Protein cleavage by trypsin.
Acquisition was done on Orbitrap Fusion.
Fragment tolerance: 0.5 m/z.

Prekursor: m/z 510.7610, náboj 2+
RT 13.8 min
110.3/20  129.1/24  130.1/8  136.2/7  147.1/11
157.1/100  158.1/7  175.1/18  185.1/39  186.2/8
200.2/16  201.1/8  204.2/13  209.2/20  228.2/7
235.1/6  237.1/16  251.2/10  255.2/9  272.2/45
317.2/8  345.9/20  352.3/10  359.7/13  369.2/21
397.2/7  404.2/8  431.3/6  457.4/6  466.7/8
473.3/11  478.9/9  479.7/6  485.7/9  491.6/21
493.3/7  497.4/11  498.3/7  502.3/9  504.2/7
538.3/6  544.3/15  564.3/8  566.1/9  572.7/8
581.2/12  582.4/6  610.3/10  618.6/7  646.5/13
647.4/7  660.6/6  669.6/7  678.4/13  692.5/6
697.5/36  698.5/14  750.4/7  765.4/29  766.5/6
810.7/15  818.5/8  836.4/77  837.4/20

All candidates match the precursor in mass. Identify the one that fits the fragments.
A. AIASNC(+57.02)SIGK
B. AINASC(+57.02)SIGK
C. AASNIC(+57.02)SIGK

A
How many b and y ions match? 10 for A, 8 for B and 6 for C.

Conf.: 99%
Interpreted peaks: {"129.1": "y1-H2O", "147.1": "y1", "157.1": "a2", "185.1": "b2", "204.2": "y2", "228.2": "a3", "317.2": "y3", "404.2": "y4", "457.4": "b5", "564.3": "y5", "678.4": "y6", "765.4": "y7", "766.5": "y7 M+1", "818.5": "y8-H2O", "836.4": "y8", "837.4": "y8 M+1"}